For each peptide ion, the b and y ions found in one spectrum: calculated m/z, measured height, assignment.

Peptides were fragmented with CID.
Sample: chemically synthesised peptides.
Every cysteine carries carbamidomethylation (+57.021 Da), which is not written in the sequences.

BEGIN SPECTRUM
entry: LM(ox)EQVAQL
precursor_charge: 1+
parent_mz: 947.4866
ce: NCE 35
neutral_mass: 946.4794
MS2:
390.169  5% b3
518.228  10% b4
558.325  3% y5
617.296  32% b5
687.367  7% y6
688.333  49% b6
816.392  100% b7
834.403  4% y7
END SPECTRUM

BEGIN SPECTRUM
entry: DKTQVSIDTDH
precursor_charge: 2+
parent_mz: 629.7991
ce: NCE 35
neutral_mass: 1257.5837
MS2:
244.129  17% b2
271.104  4% y2
300.635  2% y5 2+
344.151  1% y6 2+
345.177  8% b3
372.151  21% y3
444.227  3% b8 2+
457.714  5% y8 2+
473.235  5% b4
487.178  31% y4
494.751  2% b9 2+
508.238  3% y9 2+
552.264  3% b10 2+
572.304  56% b5
600.262  20% y5
659.336  6% b6
687.294  100% y6
772.420  14% b7
786.363  40% y7
887.447  27% b8
914.421  19% y8
988.495  5% b9
1015.469  65% y9
1103.521  24% b10
END SPECTRUM

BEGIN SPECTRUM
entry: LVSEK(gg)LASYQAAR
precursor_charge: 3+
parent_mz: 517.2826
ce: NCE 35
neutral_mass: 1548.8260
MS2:
175.119  2% y1
213.160  14% b2
223.130  2% y4 2+
246.156  4% y2
300.192  2% b3
304.661  5% y5 2+
317.193  10% y3
348.177  6% y6 2+
383.696  6% y7 2+
392.732  3% b6 2+
428.250  15% b7 2+
429.234  5% b4
440.238  5% y8 2+
445.252  17% y4
471.766  4% b8 2+
553.298  8% b9 2+
561.307  8% y9 2+
608.315  11% y5
617.327  8% b10 2+
625.828  5% y10 2+
652.846  7% b11 2+
669.344  100% y11 2+
671.372  5% b5
688.364  3% b12 2+
695.347  15% y6
718.878  8% y12 2+
766.384  4% y7
784.456  3% b6
855.493  5% b7
942.525  2% b8
END SPECTRUM

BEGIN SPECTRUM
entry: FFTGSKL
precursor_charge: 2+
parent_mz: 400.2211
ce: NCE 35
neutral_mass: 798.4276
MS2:
132.102  2% y1
253.153  1% y5 2+
260.197  1% y2
295.144  47% b2
334.674  2% b6 2+
347.229  1% y3
505.298  100% y5
652.366  4% y6
668.340  5% b6
END SPECTRUM

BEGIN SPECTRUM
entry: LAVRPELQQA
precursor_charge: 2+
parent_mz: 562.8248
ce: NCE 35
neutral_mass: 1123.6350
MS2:
185.128  2% b2
218.114  6% y2
269.179  1% b5 2+
346.172  3% y3
440.298  13% b4
454.272  14% b8 2+
459.256  2% y4
470.764  3% y8 2+
506.283  1% y9 2+
518.301  100% b9 2+
666.393  5% b6
685.352  12% y6
779.477  19% b7
841.453  3% y7
907.536  36% b8
940.521  3% y8
END SPECTRUM

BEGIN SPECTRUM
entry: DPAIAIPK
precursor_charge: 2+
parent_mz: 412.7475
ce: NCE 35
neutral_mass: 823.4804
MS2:
147.113  4% y1
213.087  23% b2
214.647  3% y4 2+
244.166  52% y2
284.124  65% b3
306.708  5% y6 2+
355.234  45% y7 2+
357.250  24% y3
397.208  44% b4
428.287  100% y4
468.245  30% b5
541.371  56% y5
581.329  50% b6
612.408  65% y6
678.382  3% b7
END SPECTRUM

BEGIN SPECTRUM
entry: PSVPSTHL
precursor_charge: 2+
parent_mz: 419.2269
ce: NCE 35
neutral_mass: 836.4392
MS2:
132.102  1% y1
185.092  15% b2
269.161  3% y2
277.650  2% y5 2+
284.160  17% b3
327.184  3% y6 2+
353.680  22% b7 2+
370.208  2% y3
381.213  3% b4
457.241  3% y4
554.293  100% y5
569.293  2% b6
653.362  18% y6
706.352  3% b7
740.394  10% y7
END SPECTRUM

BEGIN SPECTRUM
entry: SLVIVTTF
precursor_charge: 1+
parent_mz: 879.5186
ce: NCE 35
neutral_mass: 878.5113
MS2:
267.134  2% y2
300.192  17% b3
368.182  5% y3
413.276  37% b4
467.250  17% y4
512.344  83% b5
580.334  22% y5
613.392  63% b6
679.403  20% y6
714.440  100% b7
END SPECTRUM